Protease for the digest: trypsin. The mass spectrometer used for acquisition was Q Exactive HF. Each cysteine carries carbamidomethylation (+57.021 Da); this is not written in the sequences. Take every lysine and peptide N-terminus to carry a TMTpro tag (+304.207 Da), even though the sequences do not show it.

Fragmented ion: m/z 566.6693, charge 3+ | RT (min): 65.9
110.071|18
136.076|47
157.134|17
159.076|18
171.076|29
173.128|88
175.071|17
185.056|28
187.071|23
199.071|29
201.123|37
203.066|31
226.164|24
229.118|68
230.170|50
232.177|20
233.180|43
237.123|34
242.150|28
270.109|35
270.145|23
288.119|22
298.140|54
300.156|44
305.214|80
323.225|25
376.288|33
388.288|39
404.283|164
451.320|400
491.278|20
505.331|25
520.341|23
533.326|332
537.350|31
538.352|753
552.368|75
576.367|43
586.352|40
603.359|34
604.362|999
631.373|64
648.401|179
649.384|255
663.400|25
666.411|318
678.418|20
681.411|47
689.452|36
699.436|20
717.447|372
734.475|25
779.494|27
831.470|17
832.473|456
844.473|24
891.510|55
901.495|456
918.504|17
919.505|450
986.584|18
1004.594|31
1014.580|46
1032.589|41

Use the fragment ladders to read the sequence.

Given a precursor m/z of 566.6693 and a charge of 3+, the neutral mass equals 1696.986 Da.

Reading from the C-terminal end, the y series starts at water plus a proton (19.018):
y1 451.320: +432.302 = K(+304.21)
y2 538.352: +87.032 = S
y3 666.411: +128.059 = Q
y4 779.494: +113.083 = L/I
Gap from the last y ion to MH+: 918.50 = a gap that this step does not resolve

In the b series, reading runs from the N-terminus and begins at a proton (1.007):
b1 404.283: +403.276 = V with the terminal +304.21
b2 533.326: +129.043 = E
b3 604.362: +71.036 = A
b4 717.447: +113.085 = L/I
b5 832.473: +115.026 = D
b6 919.505: +87.032 = S
b7 1032.589: +113.084 = L/I
Interval from the last b ion to the full peptide (MH+ less H2O): 647.39 = a gap that this step does not resolve

Match = VEALDSLQSK, mass (calc.) = 1696.986 Da. Note that the steps do not separate L from I.

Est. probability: 0.99
Fragment ions: 173.128 = internal SL-CO | 175.071 = internal DS-CO | 185.056 = internal DS-H2O | 201.123 = internal SL | 203.066 = internal DS | 226.164 = y1²⁺ | 229.118 = internal LD | 242.150 = internal LQ | 300.156 = internal ALD | 305.214 = intact tag | 376.288 = a1 | 404.283 = b1 | 451.320 = y1 | 491.278 = y6²⁺ | 505.331 = a2 | 520.341 = y2-H2O | 533.326 = b2 | 538.352 = y2 | 576.367 = a3 | 586.352 = b3-H2O | 604.362 = b3 | 648.401 = y3-H2O | 649.384 = y3-NH3 | 666.411 = y3 | 689.452 = a4 | 699.436 = b4-H2O | 717.447 = b4 | 779.494 = y4 | 832.473 = b5 | 891.510 = a6 | 901.495 = b6-H2O | 919.505 = b6 | 1004.594 = a7 | 1014.580 = b7-H2O | 1032.589 = b7